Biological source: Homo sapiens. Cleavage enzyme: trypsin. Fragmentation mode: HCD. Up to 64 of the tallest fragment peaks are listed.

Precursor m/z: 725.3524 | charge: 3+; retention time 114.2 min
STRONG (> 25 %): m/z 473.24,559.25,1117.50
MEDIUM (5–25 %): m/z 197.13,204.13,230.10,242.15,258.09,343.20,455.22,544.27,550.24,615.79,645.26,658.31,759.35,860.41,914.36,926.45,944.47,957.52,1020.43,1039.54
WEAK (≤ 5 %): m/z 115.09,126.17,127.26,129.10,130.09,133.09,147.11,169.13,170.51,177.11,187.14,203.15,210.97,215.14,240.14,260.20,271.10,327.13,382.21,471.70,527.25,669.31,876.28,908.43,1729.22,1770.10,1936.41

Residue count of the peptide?
23 residues long.

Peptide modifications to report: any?
Modified: yes (carbamidomethylation on C14 and deamidation on N21).

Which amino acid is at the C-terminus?
That is lysine (K).

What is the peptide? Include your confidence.
1) GALTGGTEVSALPC(+57.02)TTNAPGN(+0.98)GK, 99%

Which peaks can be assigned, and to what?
{"y1-H2O": 129.10, "y1-NH3": 130.09, "y1": 147.11, "internal LT-CO": 187.14, "internal LT-H2O": 197.13, "y2": 204.13, "internal LT": 215.14, "internal PC(+57.02)-CO": 230.10, "b3": 242.15, "internal PC(+57.02)": 258.09, "internal PGN(+0.98)G": 327.13, "b4": 343.20, "b5-H2O": 382.21, "y5": 473.24, "y6-NH3": 527.25, "y6": 544.27, "y11-H2O++": 550.24, "y11++": 559.25, "y12++": 615.79, "internal PC(+57.02)TTNA": 645.26, "y7": 658.31, "b8-H2O": 669.31, "y8": 759.35, "y9": 860.41, "b11-H2O": 926.45, "b11": 944.47, "y10": 1020.43, "b12-H2O": 1039.54, "y11": 1117.50}